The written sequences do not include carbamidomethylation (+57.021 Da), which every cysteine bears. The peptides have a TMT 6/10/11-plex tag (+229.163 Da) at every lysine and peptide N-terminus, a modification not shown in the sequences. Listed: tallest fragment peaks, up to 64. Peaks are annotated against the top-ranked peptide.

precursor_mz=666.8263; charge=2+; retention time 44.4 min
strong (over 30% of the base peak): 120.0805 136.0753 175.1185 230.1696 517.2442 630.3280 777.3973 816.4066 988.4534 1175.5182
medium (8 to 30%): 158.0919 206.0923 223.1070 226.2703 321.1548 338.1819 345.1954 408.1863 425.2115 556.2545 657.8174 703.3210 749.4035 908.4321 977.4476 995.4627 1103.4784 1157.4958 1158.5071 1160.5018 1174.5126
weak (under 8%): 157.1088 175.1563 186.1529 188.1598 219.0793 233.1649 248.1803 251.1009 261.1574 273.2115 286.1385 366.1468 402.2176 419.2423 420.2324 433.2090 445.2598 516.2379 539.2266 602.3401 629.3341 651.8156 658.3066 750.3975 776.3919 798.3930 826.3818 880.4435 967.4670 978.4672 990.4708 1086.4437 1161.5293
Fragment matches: 175.1185 = y1 +R, 338.1819 = y2 +Y, 425.2115 = y3 +S, 556.2545 = y4 +M, 703.3210 = y5 +F, 816.4066 = y6 +L, 988.4534 = y8 +GD, 345.1954 = b1 +D, 402.2176 = b2 +G, 517.2442 = b3 +D, 630.3280 = b4 +L, 777.3973 = b5 +F, 908.4321 = b6 +M, 995.4627 = b7 +S, 157.1088 = y1-H2O, 158.0919 = y1-NH3, 321.1548 = y2-NH3, 408.1863 = y3-NH3, 539.2266 = y4-NH3, 798.3930 = y6-H2O, 977.4476 = b7-H2O, 749.4035 = a5, 880.4435 = a6, 967.4670 = a7, 657.8174 = parent-H2O++, 658.3066 = parent-NH3++, 219.0793 = internal MS, 223.1070 = internal SY-CO, 233.1649 = internal LF-CO, 251.1009 = internal SY, 261.1574 = internal LF, 286.1385 = internal GDL, 366.1468 = internal FMS, 433.2090 = internal GDLF, 120.0805 = imm F, 136.0753 = imm Y, 230.1696 = whole tag
Possible identities:
1. DGDLFMSYR [confident]
Modified residues: only the fixed ones
Molecular formula: C56[13C]4H90N13[15N]O18S
Calculated monoisotopic mass: 1331.6383 Da
Error: -0.2 ppm
Cleavages seen: 8 of 8
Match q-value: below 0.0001
Protein's organism: Homo sapiens
Neutral mass: 1331.638 Da
Order not fixed by the main ion series: none

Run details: The biological material was derived from Homo sapiens. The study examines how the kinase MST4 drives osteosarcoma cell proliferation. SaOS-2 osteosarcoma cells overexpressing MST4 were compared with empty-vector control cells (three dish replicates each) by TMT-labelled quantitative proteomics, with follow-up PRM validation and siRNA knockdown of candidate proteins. Conditions of this sample: strain: SaOS-2; material: osteosarcoma cells; tmt mix: MST4 overexpression and empty vector control, three replicates each. Proteins were digested with trypsin. The measurements used Orbitrap Fusion as the mass spectrometer and HCD for fragmentation.